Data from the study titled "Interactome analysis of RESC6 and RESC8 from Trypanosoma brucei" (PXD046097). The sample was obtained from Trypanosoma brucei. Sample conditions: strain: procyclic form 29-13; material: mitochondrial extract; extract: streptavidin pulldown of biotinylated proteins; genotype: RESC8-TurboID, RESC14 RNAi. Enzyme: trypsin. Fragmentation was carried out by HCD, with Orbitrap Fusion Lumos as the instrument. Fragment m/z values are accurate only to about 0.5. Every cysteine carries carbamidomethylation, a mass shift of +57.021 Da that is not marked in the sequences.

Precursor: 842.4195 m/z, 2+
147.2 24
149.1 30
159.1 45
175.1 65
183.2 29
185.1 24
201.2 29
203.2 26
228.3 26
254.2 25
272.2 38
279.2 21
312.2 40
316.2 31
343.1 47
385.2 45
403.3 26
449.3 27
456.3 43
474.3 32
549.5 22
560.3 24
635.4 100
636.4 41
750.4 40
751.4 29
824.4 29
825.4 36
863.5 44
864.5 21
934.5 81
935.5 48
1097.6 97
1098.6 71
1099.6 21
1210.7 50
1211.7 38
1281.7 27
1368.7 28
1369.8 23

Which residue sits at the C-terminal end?
Residue: arginine (R).

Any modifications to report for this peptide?
No, there is none to report.

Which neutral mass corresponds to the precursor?
Multiplying (m/z − 1.00728) by 2 gives a neutral mass of 1682.824 Da.

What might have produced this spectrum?
SDISALYAIDWHHR - secure, 99%

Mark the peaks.
159.1 -> Imm-W | 175.1 -> a(2) or y(1) | 185.1 -> b(2)-H2O | 203.2 -> b(2) | 312.2 -> y(2) | 316.2 -> b(3) | 385.2 -> b(4)-H2O | 403.3 -> b(4) | 449.3 -> y(3) | 456.3 -> b(5)-H2O | 474.3 -> b(5) | 549.5 -> y(8)++ | 635.4 -> y(4) | 636.4 -> y(4) 13C | 750.4 -> y(5) or b(7) | 863.5 -> y(6) | 864.5 -> y(6) 13C | 934.5 -> y(7) | 935.5 -> y(7) 13C | 1097.6 -> y(8) | 1098.6 -> y(8) 13C | 1210.7 -> y(9) | 1211.7 -> y(9) 13C | 1281.7 -> y(10) | 1368.7 -> y(11) | 1369.8 -> y(11) 13C

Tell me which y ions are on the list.
y2, y3, y4, y6, y7, y8, y9, y10 and y11.

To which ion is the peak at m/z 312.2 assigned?
m/z 312.2, ion y(2), the last 2 residues (HR), charge 1+.

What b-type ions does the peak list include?
b2, b3, b4 and b5.